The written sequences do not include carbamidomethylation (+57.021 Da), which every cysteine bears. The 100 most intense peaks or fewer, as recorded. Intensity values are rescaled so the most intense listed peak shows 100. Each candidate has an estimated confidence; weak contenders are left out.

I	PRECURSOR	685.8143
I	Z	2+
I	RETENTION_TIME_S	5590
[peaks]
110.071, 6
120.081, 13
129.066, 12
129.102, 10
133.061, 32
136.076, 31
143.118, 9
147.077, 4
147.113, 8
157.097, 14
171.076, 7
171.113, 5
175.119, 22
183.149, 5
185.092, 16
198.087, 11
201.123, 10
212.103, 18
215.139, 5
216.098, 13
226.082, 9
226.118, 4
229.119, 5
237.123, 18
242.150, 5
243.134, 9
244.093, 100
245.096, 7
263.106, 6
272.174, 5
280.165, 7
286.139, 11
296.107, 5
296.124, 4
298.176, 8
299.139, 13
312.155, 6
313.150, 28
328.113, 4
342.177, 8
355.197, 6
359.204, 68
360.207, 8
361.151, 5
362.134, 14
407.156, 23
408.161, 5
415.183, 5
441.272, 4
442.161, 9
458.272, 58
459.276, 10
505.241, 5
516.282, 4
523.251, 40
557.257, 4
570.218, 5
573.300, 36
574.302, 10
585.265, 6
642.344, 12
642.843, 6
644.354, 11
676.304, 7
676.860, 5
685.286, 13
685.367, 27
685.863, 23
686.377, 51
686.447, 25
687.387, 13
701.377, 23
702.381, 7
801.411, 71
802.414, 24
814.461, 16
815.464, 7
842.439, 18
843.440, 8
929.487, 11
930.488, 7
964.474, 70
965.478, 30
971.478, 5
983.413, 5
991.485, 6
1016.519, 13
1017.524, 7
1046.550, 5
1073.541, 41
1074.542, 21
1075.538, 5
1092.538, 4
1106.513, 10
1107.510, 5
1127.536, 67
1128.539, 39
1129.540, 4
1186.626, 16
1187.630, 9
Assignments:
| m/z | ion |
|---|---|
| 136.08 | Y immonium |
| 157.10 | int PS-CO |
| 175.12 | y1 |
| 185.09 | int PS |
| 201.12 | int N(+0.98)I-CO |
| 216.10 | a2 |
| 226.08 | b2-H2O |
| 229.12 | int N(+0.98)I |
| 244.09 | b2 |
| 245.10 | b2 isotope |
| 312.16 | int DVP |
| 342.18 | y3-NH3 |
| 359.20 | y3 |
| 360.21 | y3 isotope |
| 407.16 | b3 |
| 408.16 | b3 isotope |
| 442.16 | int YYN(+0.98) |
| 458.27 | y4 |
| 459.28 | y4 isotope |
| 570.22 | b4 |
| 573.30 | y5 |
| 574.30 | y5 isotope |
| 801.41 | y7 |
| 802.41 | y7 isotope |
| 964.47 | y8 |
| 965.48 | y8 isotope |
| 1127.54 | y9 |
| 1128.54 | y9 isotope |
| 1129.54 | y9 2nd isotope |
Best hit: DQYYN(+0.98)IDVPSR
Est. probability: 98%
Other contenders: none found
Molecular formula: C60H87N15O22 | Calculated monoisotopic mass: 1369.6150 Da | Precursor error: -0.7 ppm | Intensity explained: 49% | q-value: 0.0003 | Protein match: Proteoglycan 4 (PRG4, Q92954) | Residues: 1373-1383

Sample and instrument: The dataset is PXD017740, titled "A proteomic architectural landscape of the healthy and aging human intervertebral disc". Derived from Homo sapiens. Recorded for this sample: material: intervertebral disc; extract: 4M guanidine hydrochloride extract, tryptic peptides; fraction: high pH reversed-phase fraction 2. Protease used: trypsin. Tandem mass spectra were obtained on Orbitrap Fusion Lumos by means of HCD fragmentation.